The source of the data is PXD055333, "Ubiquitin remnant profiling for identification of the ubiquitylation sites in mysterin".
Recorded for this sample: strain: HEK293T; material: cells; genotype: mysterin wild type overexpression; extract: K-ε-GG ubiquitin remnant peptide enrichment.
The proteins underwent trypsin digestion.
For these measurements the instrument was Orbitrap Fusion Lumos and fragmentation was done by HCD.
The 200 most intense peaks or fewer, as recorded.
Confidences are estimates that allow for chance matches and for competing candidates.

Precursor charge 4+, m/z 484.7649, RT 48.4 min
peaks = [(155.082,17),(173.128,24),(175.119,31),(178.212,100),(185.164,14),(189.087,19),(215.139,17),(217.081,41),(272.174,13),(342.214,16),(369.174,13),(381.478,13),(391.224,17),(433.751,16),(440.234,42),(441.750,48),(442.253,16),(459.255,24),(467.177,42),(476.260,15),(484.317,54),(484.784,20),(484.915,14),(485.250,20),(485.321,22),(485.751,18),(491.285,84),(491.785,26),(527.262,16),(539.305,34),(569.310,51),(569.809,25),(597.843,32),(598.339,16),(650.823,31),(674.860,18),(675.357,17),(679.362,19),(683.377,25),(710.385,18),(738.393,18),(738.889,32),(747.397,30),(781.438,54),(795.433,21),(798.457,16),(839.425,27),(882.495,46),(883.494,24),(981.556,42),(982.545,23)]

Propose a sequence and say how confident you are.
#1 ISELGAGNGGVVTK(gg)VQHR (0.99)

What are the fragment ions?
- a2, 173.13
- y1, 175.12
- SE-CO internal, 189.09
- SE internal, 217.08
- K(gg)V internal, 342.21
- y5++, 391.22
- y3, 440.23
- y6++, 441.75
- y6++ isotope, 442.25
- y7++, 491.29
- y7++ isotope, 491.79
- y4, 539.31
- y10++, 597.84
- y10++ isotope, 598.34
- y12-NH3++, 674.86
- y12-NH3++ isotope, 675.36
- y12++, 683.38
- y13-NH3++, 710.39
- y14-H2O++, 738.39
- y14-NH3++, 738.89
- y14++, 747.40
- y5, 781.44
- y15-NH3++, 795.43
- y6, 882.50
- y6 isotope, 883.49
- y7, 981.56

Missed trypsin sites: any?
No, none.